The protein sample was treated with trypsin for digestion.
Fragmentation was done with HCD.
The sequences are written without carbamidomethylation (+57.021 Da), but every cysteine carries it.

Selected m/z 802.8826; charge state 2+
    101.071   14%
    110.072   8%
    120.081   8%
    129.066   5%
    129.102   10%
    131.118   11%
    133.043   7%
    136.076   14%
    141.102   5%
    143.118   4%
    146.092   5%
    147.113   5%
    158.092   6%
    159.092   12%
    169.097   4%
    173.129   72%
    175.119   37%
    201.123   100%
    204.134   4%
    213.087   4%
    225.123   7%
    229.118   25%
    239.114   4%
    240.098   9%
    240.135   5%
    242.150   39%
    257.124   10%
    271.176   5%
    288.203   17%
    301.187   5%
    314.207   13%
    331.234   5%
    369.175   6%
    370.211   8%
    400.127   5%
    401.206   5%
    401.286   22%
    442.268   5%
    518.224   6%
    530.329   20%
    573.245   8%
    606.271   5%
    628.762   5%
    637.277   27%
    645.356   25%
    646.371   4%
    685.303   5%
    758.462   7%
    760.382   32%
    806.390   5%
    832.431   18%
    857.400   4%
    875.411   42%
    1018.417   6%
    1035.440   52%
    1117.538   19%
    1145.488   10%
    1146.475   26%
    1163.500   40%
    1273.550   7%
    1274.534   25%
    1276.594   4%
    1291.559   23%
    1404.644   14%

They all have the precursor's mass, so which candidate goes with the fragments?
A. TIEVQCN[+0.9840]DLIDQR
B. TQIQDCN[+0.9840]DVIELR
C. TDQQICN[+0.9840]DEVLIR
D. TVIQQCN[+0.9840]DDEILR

Pick D, TVIQQCN[+0.9840]DDEILR. Matched b and y ions stand at 1 for A, 3 for B, 3 for C and 15 for D.

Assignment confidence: 0.99
What each peak is:
201.123 b2
173.129 a2
1035.440 y8
875.411 y7
1163.500 y9
242.150 int. IQ
175.119 y1
760.382 y6
637.277 y10-H2O 2+
1146.475 y9-NH3
1274.534 y10-NH3
645.356 y5
1291.559 y10
401.286 y3
530.329 y4
288.203 y2
101.071 imm. Q
1404.644 y11
314.207 b3
257.124 int. QQ
1145.488 y9-H2O
370.211 int. IQQ
573.245 y9-H2O 2+
1273.550 y10-H2O
133.043 imm. C(cam)
158.092 y1-NH3
1018.417 y8-NH3
518.224 y8 2+
442.268 b4
271.176 y2-NH3
857.400 y7-H2O